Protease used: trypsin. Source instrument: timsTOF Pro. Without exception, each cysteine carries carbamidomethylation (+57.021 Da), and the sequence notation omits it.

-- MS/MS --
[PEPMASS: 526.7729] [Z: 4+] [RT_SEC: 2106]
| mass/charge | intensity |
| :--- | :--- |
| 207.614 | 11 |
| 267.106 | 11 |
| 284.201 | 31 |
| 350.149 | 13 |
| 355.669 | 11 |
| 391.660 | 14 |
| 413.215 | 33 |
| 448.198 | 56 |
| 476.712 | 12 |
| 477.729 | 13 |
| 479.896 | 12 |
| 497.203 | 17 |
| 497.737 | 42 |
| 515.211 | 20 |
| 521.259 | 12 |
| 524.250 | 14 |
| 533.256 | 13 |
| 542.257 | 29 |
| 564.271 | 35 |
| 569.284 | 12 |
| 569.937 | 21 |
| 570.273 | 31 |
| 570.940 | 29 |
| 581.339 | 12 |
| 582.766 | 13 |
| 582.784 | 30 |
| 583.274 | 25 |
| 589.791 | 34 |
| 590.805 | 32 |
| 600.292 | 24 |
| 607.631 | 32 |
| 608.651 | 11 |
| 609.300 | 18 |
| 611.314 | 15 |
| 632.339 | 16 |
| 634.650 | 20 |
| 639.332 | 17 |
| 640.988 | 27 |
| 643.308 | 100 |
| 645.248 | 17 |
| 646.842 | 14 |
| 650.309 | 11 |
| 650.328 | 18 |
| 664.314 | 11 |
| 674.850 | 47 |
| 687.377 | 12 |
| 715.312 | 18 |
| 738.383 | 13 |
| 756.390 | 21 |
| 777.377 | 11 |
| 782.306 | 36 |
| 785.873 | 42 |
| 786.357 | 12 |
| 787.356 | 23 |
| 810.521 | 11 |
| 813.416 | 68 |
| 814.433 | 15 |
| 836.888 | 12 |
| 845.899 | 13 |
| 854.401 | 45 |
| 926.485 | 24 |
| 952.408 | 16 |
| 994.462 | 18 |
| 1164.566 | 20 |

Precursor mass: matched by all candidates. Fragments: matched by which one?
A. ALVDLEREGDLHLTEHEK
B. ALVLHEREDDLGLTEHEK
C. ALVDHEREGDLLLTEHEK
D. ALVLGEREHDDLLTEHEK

B

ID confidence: 0.99
Peaks accounted for: 643.31 is y5 | 813.42 is y7 | 674.85 is b12²⁺ | 854.40 is y14²⁺ | 785.87 is y13²⁺ | 589.79 is b10²⁺ | 413.22 is y3 | 607.63 is y15³⁺ | 570.27 is y14³⁺+i | 284.20 is b3 | 542.26 is y4 | 569.94 is y14³⁺ | 756.39 is y6 | 497.20 is TEHE internal | 524.25 is y13³⁺ | 738.38 is y6-H2O